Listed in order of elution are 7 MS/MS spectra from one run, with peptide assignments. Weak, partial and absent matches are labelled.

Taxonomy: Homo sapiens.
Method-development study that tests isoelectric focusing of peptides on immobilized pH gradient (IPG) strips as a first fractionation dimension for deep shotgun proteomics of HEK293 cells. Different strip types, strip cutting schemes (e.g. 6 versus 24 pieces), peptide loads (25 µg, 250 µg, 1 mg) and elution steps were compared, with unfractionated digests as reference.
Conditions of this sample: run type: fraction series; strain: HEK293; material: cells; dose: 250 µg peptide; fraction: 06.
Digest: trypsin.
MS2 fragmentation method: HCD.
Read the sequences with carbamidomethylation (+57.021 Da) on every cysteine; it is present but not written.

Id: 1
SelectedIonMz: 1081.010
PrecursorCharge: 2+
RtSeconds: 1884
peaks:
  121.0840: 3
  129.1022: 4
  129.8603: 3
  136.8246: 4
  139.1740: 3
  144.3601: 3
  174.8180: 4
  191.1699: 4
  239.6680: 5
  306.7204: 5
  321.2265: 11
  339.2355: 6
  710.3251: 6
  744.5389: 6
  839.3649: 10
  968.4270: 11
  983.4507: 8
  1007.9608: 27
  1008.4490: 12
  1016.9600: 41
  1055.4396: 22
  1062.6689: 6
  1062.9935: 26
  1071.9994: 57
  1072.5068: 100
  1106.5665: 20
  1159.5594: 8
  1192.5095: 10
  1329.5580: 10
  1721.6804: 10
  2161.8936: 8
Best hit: KPLTTSGFHHSEEGTSSSGSK (90%)
Marked peaks:
| m/z | ion |
|---|---|
| 710.3251 | y8+ |
| 839.3649 | y9+ +E |
| 968.4270 | y10+ +E |
| 1055.4396 | y11+ +S |
| 1192.5095 | y12+ +H |
| 1329.5580 | y13+ +H |
| 1016.9600 | y20++ |
| 339.2355 | b3+ +KPL |
| 1106.5665 | b10+ |
| 1007.9608 | b20++ |
| 129.1022 | y1-H2O+ |
| 1008.4490 | y20-NH3++ |
| 321.2265 | b3-H2O+ |
| 1071.9994 | p-H2O++ |
| 1072.5068 | p-NH3++ |

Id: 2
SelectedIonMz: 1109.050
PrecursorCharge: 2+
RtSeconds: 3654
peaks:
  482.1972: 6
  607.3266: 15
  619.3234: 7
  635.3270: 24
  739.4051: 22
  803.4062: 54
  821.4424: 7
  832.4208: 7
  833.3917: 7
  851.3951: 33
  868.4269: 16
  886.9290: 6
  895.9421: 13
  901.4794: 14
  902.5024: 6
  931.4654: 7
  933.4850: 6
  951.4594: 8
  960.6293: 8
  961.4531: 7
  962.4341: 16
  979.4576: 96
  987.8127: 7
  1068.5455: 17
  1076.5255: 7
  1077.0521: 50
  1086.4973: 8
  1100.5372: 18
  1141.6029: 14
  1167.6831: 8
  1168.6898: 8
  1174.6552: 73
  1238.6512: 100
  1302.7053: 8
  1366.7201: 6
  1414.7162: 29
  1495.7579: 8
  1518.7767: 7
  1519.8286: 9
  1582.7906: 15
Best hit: LQQQHSEQPPLQPSPVM[+15.9949]TR (90%)
Marked peaks:
| m/z | ion |
|---|---|
| 619.3234 | y5+ |
| 803.4062 | y7+ +PS |
| 931.4654 | y8+ +Q |
| 1141.6029 | y10+ +PL |
| 1238.6512 | y11+ +P |
| 1366.7201 | y12+ +Q |
| 1495.7579 | y13+ +E |
| 1582.7906 | y14+ +S |
| 635.3270 | b5+ |
| 851.3951 | b7+ +SE |
| 979.4576 | b8+ +Q |
| 1076.5255 | b9+ +P |
| 1414.7162 | b12+ +PLQ |
| 739.4051 | y7-CH4SO+ |
| 1174.6552 | y11-CH4SO+ |
| 833.3917 | b7-H2O+ |
| 961.4531 | b8-H2O+ |
| 962.4341 | b8-NH3+ |
| 607.3266 | a5+ |
| 951.4594 | a8+ |
| 1077.0521 | p-CH4SO++ |
| 1100.5372 | p-NH3++ |
| 482.1972 | QHSE internal |

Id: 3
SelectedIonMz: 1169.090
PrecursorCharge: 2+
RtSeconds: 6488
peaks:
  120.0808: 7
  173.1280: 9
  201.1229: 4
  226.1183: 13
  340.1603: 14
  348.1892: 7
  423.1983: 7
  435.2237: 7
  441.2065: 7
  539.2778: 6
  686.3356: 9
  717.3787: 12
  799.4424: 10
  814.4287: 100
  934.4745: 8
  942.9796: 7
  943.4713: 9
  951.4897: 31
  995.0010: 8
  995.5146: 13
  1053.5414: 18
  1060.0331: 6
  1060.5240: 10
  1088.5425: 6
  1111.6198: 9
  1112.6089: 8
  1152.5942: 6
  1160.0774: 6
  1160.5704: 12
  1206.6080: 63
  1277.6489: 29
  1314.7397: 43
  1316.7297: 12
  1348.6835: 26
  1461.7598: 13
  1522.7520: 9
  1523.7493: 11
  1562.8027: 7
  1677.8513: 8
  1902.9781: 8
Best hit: SLFSPQN[+0.9840]TLAAPTGHPPTSGVEK (55%); SLFSPQNTLAAPTGHPPTSGVEK as its M+1 isotope (30%); SLFSPQ[+0.9840]NTLAAPTGHPPTSGVEK (10%)
Marked peaks, assuming the first:
| m/z | ion |
|---|---|
| 717.3787 | y7+ |
| 814.4287 | y8+ +P |
| 951.4897 | y9+ +H |
| 1206.6080 | y12+ +PTG |
| 1277.6489 | y13+ +A |
| 1348.6835 | y14+ +A |
| 1461.7598 | y15+ +L |
| 1562.8027 | y16+ +T |
| 1677.8513 | y17+ +N[+0.9840] |
| 1902.9781 | y19+ +PQ |
| 201.1229 | b2+ +SL |
| 348.1892 | b3+ +F |
| 435.2237 | b4+ +S |
| 1060.5240 | b10+ |
| 1523.7493 | b15+ |
| 934.4745 | y9-NH3+ |
| 942.9796 | y19-H2O++ |
| 943.4713 | y19-NH3++ |
| 1060.0331 | y21-H2O++ |
| 173.1280 | a2+ |
| 1160.0774 | p-H2O++ |
| 1160.5704 | p-NH3++ |
| 226.1183 | PQ internal |
| 539.2778 | PPTSGV internal |
| 120.0808 | imm F |

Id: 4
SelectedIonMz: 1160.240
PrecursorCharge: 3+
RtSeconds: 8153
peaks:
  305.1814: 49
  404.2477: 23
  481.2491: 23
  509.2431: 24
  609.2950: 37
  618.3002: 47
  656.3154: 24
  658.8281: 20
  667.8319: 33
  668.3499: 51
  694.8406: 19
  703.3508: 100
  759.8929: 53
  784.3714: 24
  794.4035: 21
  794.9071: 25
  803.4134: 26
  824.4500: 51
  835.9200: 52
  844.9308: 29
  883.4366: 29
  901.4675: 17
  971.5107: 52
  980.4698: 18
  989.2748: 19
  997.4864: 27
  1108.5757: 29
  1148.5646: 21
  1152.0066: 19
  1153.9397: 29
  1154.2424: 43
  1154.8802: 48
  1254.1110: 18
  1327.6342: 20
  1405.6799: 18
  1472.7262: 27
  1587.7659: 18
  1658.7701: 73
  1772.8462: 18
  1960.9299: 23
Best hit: GLSNHFQVNHTVALSTIGESNYHFGVTYVGTK as its M+1 isotope (90%)
Marked peaks:
| m/z | ion |
|---|---|
| 305.1814 | y3+ +GTK |
| 404.2477 | y4+ +V |
| 668.3499 | y6+ +TY |
| 824.4500 | y8+ +GV |
| 971.5107 | y9+ +F |
| 1108.5757 | y10+ +H |
| 1472.7262 | y13+ +SNY |
| 1658.7701 | y15+ +GE |
| 980.4698 | y18++ +STI |
| 509.2431 | b5+ |
| 656.3154 | b6+ +F |
| 784.3714 | b7+ +Q |
| 883.4366 | b8+ +V |
| 997.4864 | b9+ +N |
| 618.3002 | b11++ +HT |
| 667.8319 | b12++ +V |
| 1405.6799 | b13+ +A |
| 703.3508 | b13++ |
| 759.8929 | b14++ +L |
| 803.4134 | b15++ +S |
| 1254.1110 | b23++ |
| 1327.6342 | b24++ +F |
| 609.2950 | b11-H2O++ |
| 658.8281 | b12-H2O++ |
| 694.8406 | b13-NH3++ |
| 794.4035 | b15-H2O++ |
| 794.9071 | b15-NH3++ |
| 844.9308 | b16-H2O++ |
| 901.4675 | b17-H2O++ |
| 481.2491 | a5+ |
| 1154.2424 | p-NH3+++ |

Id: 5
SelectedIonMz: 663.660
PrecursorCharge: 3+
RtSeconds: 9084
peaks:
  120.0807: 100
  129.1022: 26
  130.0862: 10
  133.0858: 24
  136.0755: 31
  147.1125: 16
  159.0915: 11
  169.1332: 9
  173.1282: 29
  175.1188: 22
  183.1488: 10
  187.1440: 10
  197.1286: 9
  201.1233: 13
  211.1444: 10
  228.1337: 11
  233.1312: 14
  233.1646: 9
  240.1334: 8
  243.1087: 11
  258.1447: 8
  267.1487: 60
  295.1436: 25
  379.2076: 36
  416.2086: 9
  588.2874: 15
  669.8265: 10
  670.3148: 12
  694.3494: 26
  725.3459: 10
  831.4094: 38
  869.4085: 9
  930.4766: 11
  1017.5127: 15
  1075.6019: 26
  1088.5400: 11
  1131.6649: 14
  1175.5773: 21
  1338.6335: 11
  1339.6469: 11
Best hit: FFLNQYSASVHSLDGFR as its M+1 isotope (90%)
Marked peaks:
| m/z | ion |
|---|---|
| 175.1188 | y1+ +R |
| 379.2076 | y3+ +GF |
| 694.3494 | y6+ +SLD |
| 831.4094 | y7+ +H |
| 416.2086 | y7++ |
| 930.4766 | y8+ +V |
| 1017.5127 | y9+ +S |
| 1088.5400 | y10+ +A |
| 1175.5773 | y11+ +S |
| 588.2874 | y11++ |
| 1338.6335 | y12+ +Y |
| 669.8265 | y12++ |
| 295.1436 | b2+ +FF |
| 725.3459 | y13-NH3++ |
| 267.1487 | a2+ |
| 173.1282 | SL-CO internal |
| 201.1233 | SL internal |
| 228.1337 | LN internal |
| 240.1334 | ASV-H2O internal |
| 243.1087 | NQ internal |
| 258.1447 | ASV internal |
| 120.0807 | imm F |
| 136.0755 | imm Y |
| 1339.6469 | y12+ iso1 |

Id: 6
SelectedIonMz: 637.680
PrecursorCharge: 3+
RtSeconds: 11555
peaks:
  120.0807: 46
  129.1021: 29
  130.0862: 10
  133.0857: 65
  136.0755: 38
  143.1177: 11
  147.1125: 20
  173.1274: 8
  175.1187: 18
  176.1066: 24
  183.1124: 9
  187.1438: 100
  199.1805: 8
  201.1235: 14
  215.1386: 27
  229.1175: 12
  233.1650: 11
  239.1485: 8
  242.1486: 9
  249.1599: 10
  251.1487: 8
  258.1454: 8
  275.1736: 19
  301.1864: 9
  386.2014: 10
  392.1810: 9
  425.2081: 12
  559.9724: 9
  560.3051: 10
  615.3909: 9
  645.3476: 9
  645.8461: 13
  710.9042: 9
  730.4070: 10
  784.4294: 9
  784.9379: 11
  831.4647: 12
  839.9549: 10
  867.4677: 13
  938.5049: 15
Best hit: TLQ[+0.9840]FIQQLAHDLVQQK (80%); TLQFIQ[+0.9840]QLAHDLVQQK (10%); TLQFIQQ[+0.9840]LAHDLVQQK (5%)
The peaks do not settle the modification site.
Marked peaks, assuming the first:
| m/z | ion |
|---|---|
| 147.1125 | y1+ +K |
| 275.1736 | y2+ +Q |
| 615.3909 | y5+ +LVQ |
| 730.4070 | y6+ +D |
| 867.4677 | y7+ +H |
| 938.5049 | y8+ +A |
| 710.9042 | y12++ |
| 784.4294 | y13++ +F |
| 215.1386 | b2+ +TL |
| 129.1021 | y1-H2O+ |
| 130.0862 | y1-NH3+ |
| 258.1454 | y2-NH3+ |
| 386.2014 | y3-NH3+ |
| 645.3476 | y11-H2O++ |
| 645.8461 | y11-NH3++ |
| 839.9549 | y14-H2O++ |
| 187.1438 | a2+ |
| 201.1235 | DL-CO internal |
| 229.1175 | DL internal |
| 242.1486 | IQ internal |
| 120.0807 | imm F |
| 784.9379 | y13++ iso1 |

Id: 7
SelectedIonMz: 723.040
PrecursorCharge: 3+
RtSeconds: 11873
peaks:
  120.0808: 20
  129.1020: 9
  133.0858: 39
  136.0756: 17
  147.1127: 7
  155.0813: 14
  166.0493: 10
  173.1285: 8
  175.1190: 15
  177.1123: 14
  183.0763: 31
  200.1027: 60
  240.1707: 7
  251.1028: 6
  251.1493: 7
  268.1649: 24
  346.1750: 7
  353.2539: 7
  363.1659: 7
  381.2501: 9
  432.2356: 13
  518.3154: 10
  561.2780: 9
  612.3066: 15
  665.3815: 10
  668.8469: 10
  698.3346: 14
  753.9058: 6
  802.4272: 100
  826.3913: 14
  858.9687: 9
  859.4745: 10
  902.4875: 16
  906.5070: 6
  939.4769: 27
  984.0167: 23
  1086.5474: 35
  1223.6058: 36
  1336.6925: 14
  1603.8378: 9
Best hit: AQYSLPGILHFLQHEWAR as its M+1 isotope (90%)
Marked peaks:
| m/z | ion |
|---|---|
| 175.1190 | y1+ +R |
| 432.2356 | y3+ +WA |
| 561.2780 | y4+ +E |
| 698.3346 | y5+ +H |
| 826.3913 | y6+ +Q |
| 939.4769 | y7+ +L |
| 1086.5474 | y8+ +F |
| 1223.6058 | y9+ +H |
| 612.3066 | y9++ |
| 1336.6925 | y10+ +L |
| 668.8469 | y10++ |
| 753.9058 | y12++ +GI |
| 1603.8378 | y13+ +P |
| 802.4272 | y13++ |
| 858.9687 | y14++ +L |
| 902.4875 | y15++ +S |
| 984.0167 | y16++ +Y |
| 200.1027 | b2+ +AQ |
| 363.1659 | b3+ +Y |
| 183.0763 | b2-NH3+ |
| 155.0813 | PG internal |
| 251.1028 | YS internal |
| 251.1493 | LH internal |
| 268.1649 | LPG internal |
| 381.2501 | LPGI internal |
| 120.0808 | imm F |
| 136.0756 | imm Y |
| 859.4745 | y14++ iso1 |